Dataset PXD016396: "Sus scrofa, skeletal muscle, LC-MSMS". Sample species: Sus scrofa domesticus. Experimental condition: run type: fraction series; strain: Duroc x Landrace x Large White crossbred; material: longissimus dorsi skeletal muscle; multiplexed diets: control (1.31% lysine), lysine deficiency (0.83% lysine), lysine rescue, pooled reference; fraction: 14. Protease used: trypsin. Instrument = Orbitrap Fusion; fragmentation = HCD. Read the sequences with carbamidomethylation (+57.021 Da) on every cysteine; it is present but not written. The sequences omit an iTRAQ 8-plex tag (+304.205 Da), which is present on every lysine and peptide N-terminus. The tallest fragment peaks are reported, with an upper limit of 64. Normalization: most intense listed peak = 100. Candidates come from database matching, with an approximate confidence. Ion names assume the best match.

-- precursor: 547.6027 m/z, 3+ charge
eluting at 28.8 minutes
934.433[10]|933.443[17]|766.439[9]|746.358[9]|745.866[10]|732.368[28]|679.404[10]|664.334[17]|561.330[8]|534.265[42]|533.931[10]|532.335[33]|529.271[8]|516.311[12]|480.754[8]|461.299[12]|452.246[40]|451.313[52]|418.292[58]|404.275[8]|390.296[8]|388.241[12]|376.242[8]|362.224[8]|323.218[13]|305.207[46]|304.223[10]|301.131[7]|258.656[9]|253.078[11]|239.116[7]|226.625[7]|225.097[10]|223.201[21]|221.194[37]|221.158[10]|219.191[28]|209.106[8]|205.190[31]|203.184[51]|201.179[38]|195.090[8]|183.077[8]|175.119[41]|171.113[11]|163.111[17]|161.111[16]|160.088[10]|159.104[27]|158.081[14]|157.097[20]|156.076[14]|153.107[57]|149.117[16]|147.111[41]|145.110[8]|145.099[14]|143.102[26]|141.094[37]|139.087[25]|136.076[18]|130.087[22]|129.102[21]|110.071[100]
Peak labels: y1+ 175.119, b1+ 452.246, b2-CH4SO+ 516.311, y4+ 534.265, y6+ 732.368, y9+ 933.443
Top hit: M(+15.99)QQGGSPTPFDR
Conf.: more likely than not, 65%
Precursor neutral mass: 1639.786 Da